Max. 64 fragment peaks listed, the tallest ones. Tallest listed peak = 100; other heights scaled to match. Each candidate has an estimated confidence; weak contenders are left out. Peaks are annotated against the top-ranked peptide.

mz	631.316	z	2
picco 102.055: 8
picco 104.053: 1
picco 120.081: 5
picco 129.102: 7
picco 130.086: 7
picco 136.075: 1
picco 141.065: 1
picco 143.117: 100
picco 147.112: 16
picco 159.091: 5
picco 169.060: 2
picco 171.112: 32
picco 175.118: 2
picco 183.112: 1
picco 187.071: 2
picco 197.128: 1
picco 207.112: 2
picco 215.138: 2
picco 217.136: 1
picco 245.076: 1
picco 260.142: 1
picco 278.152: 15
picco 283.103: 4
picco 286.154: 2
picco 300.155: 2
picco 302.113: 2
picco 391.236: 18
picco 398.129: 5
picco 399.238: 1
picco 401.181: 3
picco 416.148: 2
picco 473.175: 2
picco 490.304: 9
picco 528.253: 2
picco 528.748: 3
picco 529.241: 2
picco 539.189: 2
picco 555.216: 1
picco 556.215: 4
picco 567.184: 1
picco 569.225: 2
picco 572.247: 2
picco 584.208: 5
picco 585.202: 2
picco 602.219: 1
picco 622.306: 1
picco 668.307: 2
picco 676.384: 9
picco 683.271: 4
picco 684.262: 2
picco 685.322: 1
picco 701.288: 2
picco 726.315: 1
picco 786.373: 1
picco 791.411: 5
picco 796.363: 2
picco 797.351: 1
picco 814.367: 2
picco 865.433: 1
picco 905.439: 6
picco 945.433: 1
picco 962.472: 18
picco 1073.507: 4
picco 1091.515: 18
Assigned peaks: 147.112 = y(1); 278.152 = y(2); 391.236 = y(3); 490.304 = y(4); 676.384 = y(5); 791.411 = y(6); 962.472 = y(8); 1091.515 = y(9); 171.112 = b(2); 300.155 = b(3); 129.102 = y(1)-H2O; 130.086 = y(1)-NH3; 260.142 = y(2)-H2O; 1073.507 = y(9)-H2O; 143.117 = a(2); 622.306 = precursor-H2O++; 169.060 = int(EG-H2O); 187.071 = int(EG); 286.154 = int(WV); 302.113 = int(DW); 399.238 = int(WVL); 401.181 = int(DWV); 473.175 = int(GNDW); 102.055 = E immonium; 104.053 = M immonium; 159.091 = W immonium
Best candidate: GIEGNDWVLMK
Certainty: confident
Chemical formula: C56H88N14O17S
Monoisotopic mass: 1260.6173 Da
Explained intensity: 78%
Backbone bonds with an ion: 8 of 10
From protein: Diphosphomevalonate decarboxylase (AXG93_1154s1720, A0A176WRG8)
Position in protein: 2-12
Taxon: Marchantia polymorpha
Measured neutral mass: 1260.617 Da
Order not shown by the fragments: G1-I2, G4-N5

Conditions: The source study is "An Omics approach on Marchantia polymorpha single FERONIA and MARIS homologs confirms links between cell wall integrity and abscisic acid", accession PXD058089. Organism of origin: Marchantia polymorpha. Sample details: run type: fraction series; material: thallus with rhizoids; pooled conditions: Tak-1, Tak-2, Mpfer-1, Mpmri-1; extract: strong cation exchange fractionation; fraction: SCX fraction 7. The peptides come from proteins digested with trypsin. The measurements used Q Exactive Plus as the mass spectrometer and HCD for fragmentation.